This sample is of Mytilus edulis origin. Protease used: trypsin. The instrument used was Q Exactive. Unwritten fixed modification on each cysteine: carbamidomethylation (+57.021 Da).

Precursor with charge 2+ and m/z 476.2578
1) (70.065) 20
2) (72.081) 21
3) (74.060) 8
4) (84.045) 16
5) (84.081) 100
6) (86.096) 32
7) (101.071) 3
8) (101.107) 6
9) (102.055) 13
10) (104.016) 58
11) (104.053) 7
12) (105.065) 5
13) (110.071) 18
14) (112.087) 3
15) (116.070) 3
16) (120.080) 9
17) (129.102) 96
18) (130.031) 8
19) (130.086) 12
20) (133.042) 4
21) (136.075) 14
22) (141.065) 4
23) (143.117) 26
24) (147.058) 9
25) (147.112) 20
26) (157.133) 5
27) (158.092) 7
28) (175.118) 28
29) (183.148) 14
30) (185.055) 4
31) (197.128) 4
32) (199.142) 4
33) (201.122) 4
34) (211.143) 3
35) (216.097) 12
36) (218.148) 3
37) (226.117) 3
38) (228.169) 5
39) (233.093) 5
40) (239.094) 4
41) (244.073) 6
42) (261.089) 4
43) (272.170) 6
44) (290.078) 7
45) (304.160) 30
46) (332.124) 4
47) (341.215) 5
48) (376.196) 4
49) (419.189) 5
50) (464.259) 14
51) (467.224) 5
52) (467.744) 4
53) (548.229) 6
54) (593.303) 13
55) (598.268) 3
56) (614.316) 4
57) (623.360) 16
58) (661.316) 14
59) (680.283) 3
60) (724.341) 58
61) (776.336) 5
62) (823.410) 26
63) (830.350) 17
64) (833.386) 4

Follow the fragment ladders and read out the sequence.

The precursor sits at m/z 476.2578 with charge 2+, so the neutral mass is 950.501 Da.

We read the y series from the C-terminus, starting from water plus a proton (19.018):
y1 175.118: +156.100 = R
y? 464.259: +289.141 = a stretch that the mass alone does not identify
y? 593.303: +129.044 = E
y? 724.341: +131.038 = M
y? 823.410: +99.069 = V
Last y ion to whole peptide (MH+): 128.10 = K

Reading, N- to C-terminus: KVME[289.141]R (unresolved stretches are given as masses).

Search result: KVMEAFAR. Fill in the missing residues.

The gap of 289.141 is AFA, calculated 289.143.
Whole peptide: calculated 950.501 Da, measured 950.501.

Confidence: very strong
Explained peaks: 84.08 (imm(K-NH3)), 724.34 (y6), 175.12 (y1), 823.41 (y7), 72.08 (imm(V)), 84.05 (imm(E-H2O)), 464.26 (y4), 593.30 (y5), 102.06 (imm(E)), 120.08 (imm(F)), 104.05 (imm(M)), 158.09 (y1-NH3), 101.11 (a1), 419.19 (internal EAFA), 228.17 (b2), 376.20 (y3-NH3), 467.74 (precursor-NH3 2+), 332.12 (internal MEA), 211.14 (b2-NH3), 112.09 (imm(R-NH3))